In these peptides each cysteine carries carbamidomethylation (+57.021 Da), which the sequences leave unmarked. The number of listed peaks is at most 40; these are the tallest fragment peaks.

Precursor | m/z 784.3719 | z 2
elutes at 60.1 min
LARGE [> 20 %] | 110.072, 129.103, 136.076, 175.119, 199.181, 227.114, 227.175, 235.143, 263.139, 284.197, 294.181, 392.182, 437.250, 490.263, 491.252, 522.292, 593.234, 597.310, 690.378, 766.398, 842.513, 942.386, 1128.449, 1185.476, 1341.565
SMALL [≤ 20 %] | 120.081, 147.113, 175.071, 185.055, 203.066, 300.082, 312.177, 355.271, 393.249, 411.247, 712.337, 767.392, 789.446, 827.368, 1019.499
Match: ILGVGGEDDDGEVHR
Reliability: confident, 99%
PTMs: none | Theoretical neutral mass: 1566.7274 Da | Precursor error: +1.2 ppm | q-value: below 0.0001 | Species: Mus musculus | Precursor neutral mass: 1566.729 Da
Peaks accounted for: 110.072 -> H immonium; 175.119 -> y1; 199.181 -> a2; 227.175 -> b2; 284.197 -> b3; 312.177 -> y2; 411.247 -> y3; 597.310 -> y5; 712.337 -> y6; 827.368 -> y7; 942.386 -> y8; 1128.449 -> y10; 1185.476 -> y11; 1341.565 -> y13
Likely interfering peptide: DSDDDDDVTVTVDR, 2+, precursor 783.82. Ions: 203.066 -> b2; 490.263 -> y4; 690.378 -> y6; 789.446 -> y7; 1019.499 -> y9

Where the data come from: Sample source (organism): Mus musculus. Recorded for this sample: genotype: wild type. The digest was prepared with trypsin. The instrument in this experiment was Q Exactive Plus; ions were fragmented by HCD.